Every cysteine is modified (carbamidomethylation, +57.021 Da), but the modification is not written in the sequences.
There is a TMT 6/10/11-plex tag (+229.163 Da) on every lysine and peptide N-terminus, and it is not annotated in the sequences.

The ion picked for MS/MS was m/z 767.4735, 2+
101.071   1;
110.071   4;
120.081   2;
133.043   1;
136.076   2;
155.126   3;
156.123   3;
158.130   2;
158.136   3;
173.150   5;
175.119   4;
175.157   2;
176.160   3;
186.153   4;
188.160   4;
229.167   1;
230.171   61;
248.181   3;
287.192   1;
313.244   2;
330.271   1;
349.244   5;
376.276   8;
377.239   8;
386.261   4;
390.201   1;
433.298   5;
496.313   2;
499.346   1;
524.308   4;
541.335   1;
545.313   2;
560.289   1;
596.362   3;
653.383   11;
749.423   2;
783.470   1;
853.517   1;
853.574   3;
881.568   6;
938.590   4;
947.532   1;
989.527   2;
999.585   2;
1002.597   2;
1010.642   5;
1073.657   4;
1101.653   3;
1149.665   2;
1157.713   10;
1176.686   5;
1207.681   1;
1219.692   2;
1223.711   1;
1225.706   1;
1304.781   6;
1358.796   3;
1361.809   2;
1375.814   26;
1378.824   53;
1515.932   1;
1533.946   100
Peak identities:
y1 +K 376.276
y2 +G 433.298
y3 +Y 596.362
y4 +G 653.383
y5 +K 1010.642
y6 +F 1157.713
b1 +F 377.239
b2 +F 524.308
b3 +K 881.568
b4 +G 938.590
b5 +Y 1101.653
a1 349.244
a2 496.313
a3 853.574
a5 1073.657
prec 1533.946
imm(F) 120.081
imm(Y) 136.076
cleaved tag 230.171
Peptide: FFKGYGK
Match probability: 99%
Mods: only the fixed ones
Molecular formula: C67[13C]12H119N12[15N]3O15
Calculated monoisotopic mass: 1532.9324 Da
Bond coverage: 6 of 6
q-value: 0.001
Stretches of unproven order: none

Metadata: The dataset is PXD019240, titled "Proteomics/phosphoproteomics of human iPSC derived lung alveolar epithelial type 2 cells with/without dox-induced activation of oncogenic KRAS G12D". Sample: Homo sapiens. Sample conditions: strain: iPSC line with NKX2-1 GFP and SFTPC tdTomato reporters; material: iPSC-derived alveolar epithelial type 2 cells; genotype: doxycycline-inducible KRAS G12D in AAVS1; extract: whole proteome; tmt mix: doxycycline vs vehicle. Proteins were digested with trypsin. The instrument was Q Exactive HF-X. Note that fragments of known charge are reported as if singly charged.